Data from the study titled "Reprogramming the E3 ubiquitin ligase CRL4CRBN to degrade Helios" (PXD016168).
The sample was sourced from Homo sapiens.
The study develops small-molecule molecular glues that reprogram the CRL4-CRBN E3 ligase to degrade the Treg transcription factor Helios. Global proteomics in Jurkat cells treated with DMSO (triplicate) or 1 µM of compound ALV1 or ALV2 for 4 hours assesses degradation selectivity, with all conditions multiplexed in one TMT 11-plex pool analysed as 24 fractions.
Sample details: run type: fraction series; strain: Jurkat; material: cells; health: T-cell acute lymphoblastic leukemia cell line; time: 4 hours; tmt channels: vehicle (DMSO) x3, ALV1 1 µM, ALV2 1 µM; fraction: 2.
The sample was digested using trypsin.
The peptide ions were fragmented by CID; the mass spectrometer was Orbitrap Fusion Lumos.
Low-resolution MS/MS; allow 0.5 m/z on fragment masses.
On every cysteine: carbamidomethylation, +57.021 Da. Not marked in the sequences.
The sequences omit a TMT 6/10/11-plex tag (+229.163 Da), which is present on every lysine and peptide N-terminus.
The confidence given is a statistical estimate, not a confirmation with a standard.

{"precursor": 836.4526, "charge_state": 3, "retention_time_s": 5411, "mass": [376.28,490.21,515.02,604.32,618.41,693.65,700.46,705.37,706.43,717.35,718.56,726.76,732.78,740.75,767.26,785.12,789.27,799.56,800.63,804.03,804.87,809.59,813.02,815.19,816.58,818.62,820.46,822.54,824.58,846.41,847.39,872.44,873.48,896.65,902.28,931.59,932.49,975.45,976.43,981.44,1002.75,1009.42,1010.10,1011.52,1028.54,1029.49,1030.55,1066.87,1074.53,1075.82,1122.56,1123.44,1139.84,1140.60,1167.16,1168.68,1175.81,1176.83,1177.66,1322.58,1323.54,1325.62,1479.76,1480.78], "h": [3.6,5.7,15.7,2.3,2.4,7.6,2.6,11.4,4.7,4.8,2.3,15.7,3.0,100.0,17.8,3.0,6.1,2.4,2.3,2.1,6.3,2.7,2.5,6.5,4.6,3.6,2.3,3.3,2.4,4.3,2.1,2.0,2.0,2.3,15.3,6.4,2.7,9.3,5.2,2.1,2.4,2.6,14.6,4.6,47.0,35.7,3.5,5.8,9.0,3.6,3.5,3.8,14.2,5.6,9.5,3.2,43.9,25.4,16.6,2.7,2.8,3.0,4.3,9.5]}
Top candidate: MEGGIEEFKPPESNQK, very high, 99%
Elemental formula: C102[13C]12H182N23[15N]3O34S
Monoisotopic mass: 2506.3346 Da
Precursor error: +0.5 ppm
Share of listed intensity explained: 55%
Protein match: REST corepressor 3 (RCOR3, Q9P2K3)
Taxon: Homo sapiens
Neutral mass: 2506.336 Da
Order not fixed by the main ion series: P11-E12, N14-Q15
Annotated peaks: 740.75 is b9++ | 1028.54 is y7+ | 1029.49 is y7+ M+1 | 767.26 is y9++ | 515.02 is y7++ | 902.28 is b12++ | 705.37 is y4+ | 975.45 is b7+ | 1074.53 is y15++ | 931.59 is y6+ | 490.21 is b2+ | 976.43 is b7+ M+1 | 717.35 is b5+ | 706.43 is y4+ M+1 | 1011.52 is y7-NH3+ | 1479.76 is b9+ | 846.41 is b6+ | 376.28 is y1+ | 1122.56 is b8+ | 932.49 is y6+ M+1 | 618.41 is y3+ | 604.32 is b4+ | 847.39 is b6+ M+1